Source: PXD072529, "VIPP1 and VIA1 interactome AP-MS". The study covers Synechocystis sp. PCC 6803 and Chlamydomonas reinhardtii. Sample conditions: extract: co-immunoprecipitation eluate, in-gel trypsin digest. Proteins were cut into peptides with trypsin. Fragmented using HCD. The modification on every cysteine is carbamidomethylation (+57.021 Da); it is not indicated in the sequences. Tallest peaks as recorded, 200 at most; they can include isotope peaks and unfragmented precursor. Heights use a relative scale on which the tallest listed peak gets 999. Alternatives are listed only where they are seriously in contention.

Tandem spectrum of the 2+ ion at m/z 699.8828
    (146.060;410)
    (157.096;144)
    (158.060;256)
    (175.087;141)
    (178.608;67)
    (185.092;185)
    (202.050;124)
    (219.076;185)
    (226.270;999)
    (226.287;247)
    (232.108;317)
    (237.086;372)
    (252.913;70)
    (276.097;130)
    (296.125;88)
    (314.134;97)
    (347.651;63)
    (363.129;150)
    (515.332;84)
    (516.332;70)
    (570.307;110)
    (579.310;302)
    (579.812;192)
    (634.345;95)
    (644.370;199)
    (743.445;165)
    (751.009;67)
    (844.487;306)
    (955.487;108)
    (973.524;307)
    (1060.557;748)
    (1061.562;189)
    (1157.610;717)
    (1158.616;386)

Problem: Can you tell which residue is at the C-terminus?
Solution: The residue is arginine (R).

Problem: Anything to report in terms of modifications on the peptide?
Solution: No reportable modification.

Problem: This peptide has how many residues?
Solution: The peptide has 13 residues.

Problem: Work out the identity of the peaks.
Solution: 515.332 y4; 644.370 y5 +E; 743.445 y6 +V; 844.487 y7 +T; 973.524 y8 +E; 1060.557 y9 +S; 1157.610 y10 +P; 579.310 y10(2+); 570.307 y10-H2O(2+); 157.096 internal-PS-CO; 185.092 internal-PS; 296.125 internal-PSE-H2O; 314.134 internal-PSE; 579.812 y10(2+) isotope; 1061.562 y9 isotope; 1158.616 y10 isotope

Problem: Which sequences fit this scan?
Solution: {"GALPSETVENLLR": "near certain"}

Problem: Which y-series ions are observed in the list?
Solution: y4, y5, y6, y7, y8, y9 and y10.

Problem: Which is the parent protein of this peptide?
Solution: 30S ribosomal protein S16, chloroplastic (CHLRE_12g494450v5, A8JDN8, Chlamydomonas reinhardtii), residues 95 to 107.

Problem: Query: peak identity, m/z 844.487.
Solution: The ion at m/z 844.487 is y7, corresponding to the last 7 residues (TVENLLR), charge 1+.

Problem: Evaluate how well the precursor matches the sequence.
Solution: The theoretical value, m/z 699.8830, yields a relative error of -0.3 ppm.